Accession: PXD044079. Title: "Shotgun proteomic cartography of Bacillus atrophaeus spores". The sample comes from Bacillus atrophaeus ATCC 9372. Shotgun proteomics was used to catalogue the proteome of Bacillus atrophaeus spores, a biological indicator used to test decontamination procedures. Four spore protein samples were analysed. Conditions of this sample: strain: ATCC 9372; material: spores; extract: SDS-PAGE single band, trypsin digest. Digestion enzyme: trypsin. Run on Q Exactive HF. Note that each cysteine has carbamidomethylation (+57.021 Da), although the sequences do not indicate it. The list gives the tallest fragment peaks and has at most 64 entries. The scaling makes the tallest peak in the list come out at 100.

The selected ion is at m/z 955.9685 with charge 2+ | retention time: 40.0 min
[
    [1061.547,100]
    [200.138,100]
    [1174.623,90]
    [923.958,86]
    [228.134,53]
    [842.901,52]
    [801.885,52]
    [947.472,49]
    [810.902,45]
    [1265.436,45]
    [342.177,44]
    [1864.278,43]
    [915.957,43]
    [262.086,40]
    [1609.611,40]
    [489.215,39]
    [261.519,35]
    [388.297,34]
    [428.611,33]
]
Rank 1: NINM(ox)TM(ox)INNTNTELKK
Certainty: 90%
Modified residues: oxidation on M4 and oxidation on M6; Calculated mass: 1909.9237 Da; Mass error: -0.7 ppm; Intensity explained: 54%; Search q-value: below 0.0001; Measured neutral mass: 1909.922 Da; Residues whose order the peaks leave open: N1-I2, T5-M6, N8-E13, L14-K16
What each peak is: a2 200.138, b2 228.134, int. NM(ox) 262.086, b3 342.177, y3 388.297, b4 489.215, precursor-NH3^2+ 947.472, y9 1061.547, y10 1174.623